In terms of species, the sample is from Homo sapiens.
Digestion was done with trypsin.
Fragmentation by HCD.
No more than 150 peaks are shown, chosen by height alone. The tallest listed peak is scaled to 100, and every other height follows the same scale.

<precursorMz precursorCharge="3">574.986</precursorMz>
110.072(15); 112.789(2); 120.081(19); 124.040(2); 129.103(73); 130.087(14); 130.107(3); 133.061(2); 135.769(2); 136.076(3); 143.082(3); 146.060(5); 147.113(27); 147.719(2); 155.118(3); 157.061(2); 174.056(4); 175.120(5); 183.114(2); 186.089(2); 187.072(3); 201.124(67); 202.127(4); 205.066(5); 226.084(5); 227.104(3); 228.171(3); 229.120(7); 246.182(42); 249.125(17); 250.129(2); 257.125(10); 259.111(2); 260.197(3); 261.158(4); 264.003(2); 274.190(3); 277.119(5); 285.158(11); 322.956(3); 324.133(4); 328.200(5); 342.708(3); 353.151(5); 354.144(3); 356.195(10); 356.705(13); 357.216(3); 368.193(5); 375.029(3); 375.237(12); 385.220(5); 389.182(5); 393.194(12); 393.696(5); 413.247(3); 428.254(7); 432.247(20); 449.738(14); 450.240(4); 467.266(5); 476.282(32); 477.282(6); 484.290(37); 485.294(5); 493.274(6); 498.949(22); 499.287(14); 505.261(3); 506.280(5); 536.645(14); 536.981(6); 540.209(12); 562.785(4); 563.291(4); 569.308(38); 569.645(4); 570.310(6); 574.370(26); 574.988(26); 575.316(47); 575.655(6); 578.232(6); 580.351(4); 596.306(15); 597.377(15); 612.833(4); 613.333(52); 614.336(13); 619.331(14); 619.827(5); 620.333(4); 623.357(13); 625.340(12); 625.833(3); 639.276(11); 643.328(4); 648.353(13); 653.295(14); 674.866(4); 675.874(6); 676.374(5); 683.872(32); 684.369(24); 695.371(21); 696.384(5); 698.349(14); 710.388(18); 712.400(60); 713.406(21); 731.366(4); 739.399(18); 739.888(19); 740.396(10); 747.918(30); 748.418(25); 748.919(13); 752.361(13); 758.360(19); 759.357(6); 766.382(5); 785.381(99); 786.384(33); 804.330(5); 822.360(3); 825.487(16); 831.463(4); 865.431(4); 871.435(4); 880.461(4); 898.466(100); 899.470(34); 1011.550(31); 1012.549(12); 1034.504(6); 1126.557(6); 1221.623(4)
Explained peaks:
y8	898.466
y7	785.381
y1-H2O	129.103
a2	201.124
b7	712.400
b6	613.333
y2	246.182
y5	569.308
y8 isotope	899.470
y7 isotope	786.384
y13++	683.872
y9	1011.550
y14++	747.918
y1	147.113
prec+++	574.988
y14++ isotope	748.418
y13++ isotope	684.369
y14+++	498.949
b7 isotope	713.406
b7-NH3	695.371
y4	432.247
b8	825.487
b6-NH3	596.306
imm(H)	110.072
y6	698.349
y1-NH3	130.087
y8++	449.738
y14+++ isotope	499.287
y15+++	536.645
b6 isotope	614.336
y14++ 2nd isotope	748.919
b7++	356.705
y12++	648.353
y7++	393.194
y9 isotope	1012.549
y5++	285.158
AANV internal	356.195
AAN internal	257.125
b2	229.120
b4	428.254
y5 isotope	570.310
y15+++ isotope	536.981
y9++	506.280
y7++ isotope	393.696
KAAN internal	385.220
EHG internal	324.133
a2 isotope	202.127
y8-H2O	880.461
y8++ isotope	450.240
y11++	612.833
b13++	674.866
SEH internal	354.144
b3	357.216
y1-H2O isotope	130.107
GE internal	187.072
AA internal	143.082
b8++	413.247
y2-H2O	228.171
AN internal	186.089
First choice: DIKAANVLLSEHGEVK
Probability: 99%
Chemical formula: C75H127N21O25; Theoretical neutral mass: 1721.9312 Da; Precursor neutral mass: 1721.936 Da